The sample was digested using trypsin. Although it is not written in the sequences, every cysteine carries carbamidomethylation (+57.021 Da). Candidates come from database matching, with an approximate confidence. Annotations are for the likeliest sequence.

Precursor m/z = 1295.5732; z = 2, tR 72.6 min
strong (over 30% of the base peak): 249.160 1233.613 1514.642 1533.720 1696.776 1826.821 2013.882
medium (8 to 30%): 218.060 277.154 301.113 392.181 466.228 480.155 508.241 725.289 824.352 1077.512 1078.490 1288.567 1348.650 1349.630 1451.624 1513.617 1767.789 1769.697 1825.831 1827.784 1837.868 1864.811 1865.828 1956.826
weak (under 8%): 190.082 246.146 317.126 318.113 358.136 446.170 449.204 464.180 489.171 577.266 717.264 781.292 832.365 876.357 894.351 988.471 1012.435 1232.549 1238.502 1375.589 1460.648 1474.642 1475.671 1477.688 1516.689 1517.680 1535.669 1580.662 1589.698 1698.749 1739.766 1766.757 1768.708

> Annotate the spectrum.
y3 +GGL at 246.146, y5 +FD at 508.241, y7 +GC at 725.289, y8 +V at 824.352, y11 +PGV at 1077.512, y12 +R at 1233.613, y13 +D at 1348.650, y15 +GQ at 1533.720, y16 +Y at 1696.776, y17 +E at 1825.831, y18 +M at 1956.826, y19 +G at 2013.882, b2 +YL at 277.154, b3 +D at 392.181, b4 +G at 449.204, b5 +Q at 577.266, b8 +GME at 894.351, b13 at 1513.617, b16 +PGV at 1766.757, b17 +V at 1865.828, y15-NH3 at 1516.689, b8-H2O at 876.357, a2 at 249.160, internal GC at 218.060, internal DGQ at 301.113, internal QGM at 317.126, internal GME at 318.113, internal DGQG at 358.136, internal QGME at 446.170, internal YGQD at 464.180, internal GCFD at 480.155, y15-NH3 iso1 at 1517.680, y17 iso1 at 1826.821

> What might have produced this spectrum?
YLDGQGMEYGQDRPGVVGCFDGGL
Posterior probability: 0.99
Not ruled out: nothing close